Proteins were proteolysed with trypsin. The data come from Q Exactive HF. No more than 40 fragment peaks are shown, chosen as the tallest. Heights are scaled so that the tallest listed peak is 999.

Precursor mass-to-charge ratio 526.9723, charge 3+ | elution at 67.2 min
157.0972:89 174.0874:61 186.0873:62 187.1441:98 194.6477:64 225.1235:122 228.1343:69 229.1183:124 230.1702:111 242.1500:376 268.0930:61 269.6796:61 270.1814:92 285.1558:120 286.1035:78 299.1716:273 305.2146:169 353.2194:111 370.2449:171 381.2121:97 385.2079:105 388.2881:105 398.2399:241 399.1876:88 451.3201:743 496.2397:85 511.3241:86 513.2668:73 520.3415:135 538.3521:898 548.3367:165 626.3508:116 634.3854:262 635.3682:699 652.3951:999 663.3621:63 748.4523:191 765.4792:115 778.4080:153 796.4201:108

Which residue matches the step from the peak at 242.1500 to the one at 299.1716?
Taking the difference yields 57.0216, in agreement with glycine (G), residue mass 57.0215.

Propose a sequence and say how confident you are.
LQGVLDSTLNSK(tmtpro) [0.99]

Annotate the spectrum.
y3 = 652.3951; y2 = 538.3521; y1 = 451.3201; y3-NH3 = 635.3682; b2 = 242.1500; b3 = 299.1716; y3-H2O = 634.3854; b4 = 398.2399; y4-NH3 = 748.4523; a4 = 370.2449; cleaved tag = 305.2146; y2-H2O = 520.3415; internal-LD = 229.1183; b2-NH3 = 225.1235; internal-QGV = 285.1558; b6 = 626.3508; y4 = 765.4792; b8-H2O = 796.4201; internal-GVLD = 385.2079; b4-NH3 = 381.2121; internal-GVL = 270.1814; internal-GV = 157.0972; b5 = 511.3241; internal-LN = 228.1343; internal-QG = 186.0873; y2++ = 269.6796

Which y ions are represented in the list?
y1, y2, y3 and y4.

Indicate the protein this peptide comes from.
Calcium-dependent secretion activator 1 (Cadps, Q62717), residues 1238 to 1249.

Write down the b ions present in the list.
b2, b3, b4, b5 and b6.